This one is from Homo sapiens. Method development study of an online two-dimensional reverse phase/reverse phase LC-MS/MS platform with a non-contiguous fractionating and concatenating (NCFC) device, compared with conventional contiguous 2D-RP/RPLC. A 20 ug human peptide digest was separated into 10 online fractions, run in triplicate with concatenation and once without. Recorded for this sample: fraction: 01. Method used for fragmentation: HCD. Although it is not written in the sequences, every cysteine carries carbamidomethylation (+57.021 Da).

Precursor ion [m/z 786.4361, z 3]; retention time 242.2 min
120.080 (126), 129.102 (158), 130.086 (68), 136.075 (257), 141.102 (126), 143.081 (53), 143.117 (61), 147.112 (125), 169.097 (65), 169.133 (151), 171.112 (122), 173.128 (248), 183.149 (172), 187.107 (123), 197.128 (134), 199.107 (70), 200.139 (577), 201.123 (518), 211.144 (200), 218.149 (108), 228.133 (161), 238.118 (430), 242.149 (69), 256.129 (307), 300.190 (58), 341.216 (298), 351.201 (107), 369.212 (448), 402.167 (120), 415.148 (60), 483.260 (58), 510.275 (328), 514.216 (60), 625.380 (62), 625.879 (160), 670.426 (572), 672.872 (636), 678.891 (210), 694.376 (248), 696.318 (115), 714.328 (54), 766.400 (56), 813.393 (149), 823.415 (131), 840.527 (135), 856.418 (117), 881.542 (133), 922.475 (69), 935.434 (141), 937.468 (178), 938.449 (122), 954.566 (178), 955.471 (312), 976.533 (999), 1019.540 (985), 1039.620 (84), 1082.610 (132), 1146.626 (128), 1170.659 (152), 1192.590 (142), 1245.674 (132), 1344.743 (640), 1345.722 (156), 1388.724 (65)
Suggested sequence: TVVPSDDVTVVYQNGLPVISVR - 90%
Chemical formula: C105H173N27O34; Theoretical neutral mass: 2356.2638 Da; Protein: Calcium uniporter protein, mitochondrial (MCU, Q8NE86); Taxon: Homo sapiens; Order not shown by the fragments: T1-V2, P4-D7, T9-V10, G15-L16, P17-R22
Labelled peaks: 670.426 is y6 | 840.527 is y8 +GL | 954.566 is y9 +N | 1082.610 is y10 +Q | 1245.674 is y11 +Y | 1344.743 is y12 +V | 672.872 is y12^2 | 201.123 is b2 +TV | 300.190 is b3 +V | 714.328 is b7 | 813.393 is b8 +V | 696.318 is b7-18 | 173.128 is a2 | 136.075 is immonium Y